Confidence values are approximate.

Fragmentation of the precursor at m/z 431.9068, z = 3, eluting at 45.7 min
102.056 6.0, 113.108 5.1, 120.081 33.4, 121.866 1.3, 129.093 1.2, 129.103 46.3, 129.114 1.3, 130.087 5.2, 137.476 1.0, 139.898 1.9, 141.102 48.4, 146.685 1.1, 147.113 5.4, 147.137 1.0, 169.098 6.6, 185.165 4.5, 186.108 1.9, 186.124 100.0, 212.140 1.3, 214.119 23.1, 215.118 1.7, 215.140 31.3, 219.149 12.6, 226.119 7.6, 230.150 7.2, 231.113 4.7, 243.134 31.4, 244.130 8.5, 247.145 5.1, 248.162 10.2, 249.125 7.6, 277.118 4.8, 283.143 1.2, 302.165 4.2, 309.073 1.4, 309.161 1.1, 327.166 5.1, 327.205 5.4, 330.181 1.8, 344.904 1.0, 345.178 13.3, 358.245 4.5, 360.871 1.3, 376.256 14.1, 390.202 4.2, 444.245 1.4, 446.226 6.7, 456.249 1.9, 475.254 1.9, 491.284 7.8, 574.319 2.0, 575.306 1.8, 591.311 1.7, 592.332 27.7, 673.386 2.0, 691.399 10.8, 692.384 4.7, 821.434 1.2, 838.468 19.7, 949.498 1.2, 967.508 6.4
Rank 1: [+57.0215]-GVIEFVTDKTK (confidence 70%) or anything else (confidence 30%)
Observed mass: 1292.699 Da
Annotation:
186.124  a2
129.103  y1-H2O
120.081  Imm-F
243.134  int. IE
215.140  int. IE-CO
592.332  y5
214.119  b2
838.468  y7
376.256  y3
345.178  int. TDK
219.149  int. FV-CO
691.399  y6
248.162  y2
244.130  int. DK
491.284  y4
249.125  int. EF-CO
230.150  y2-H2O
446.226  int. TDKT
967.508  y8
102.056  Imm-E
327.205  b3
147.113  y1
130.087  y1-NH3
247.145  int. FV
327.166  int. TDK-H2O
277.118  int. EF
358.245  y3-H2O
390.202  int. IEF
574.319  y5-H2O
673.386  y6-H2O
456.249  b4
475.254  y8-H2O^2
575.306  y5-NH3
444.245  int. VTDK
360.871  y9^3
821.434  y7-NH3
949.498  y8-H2O

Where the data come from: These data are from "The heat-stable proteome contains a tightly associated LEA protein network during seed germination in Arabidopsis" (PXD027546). Sample organism: Arabidopsis thaliana. Sample details: strain: Col-0; genotype: wild type; extract: heat-stable protein fraction. Peptides were generated by digestion with trypsin. Which instrument and fragmentation? Q Exactive HF and HCD.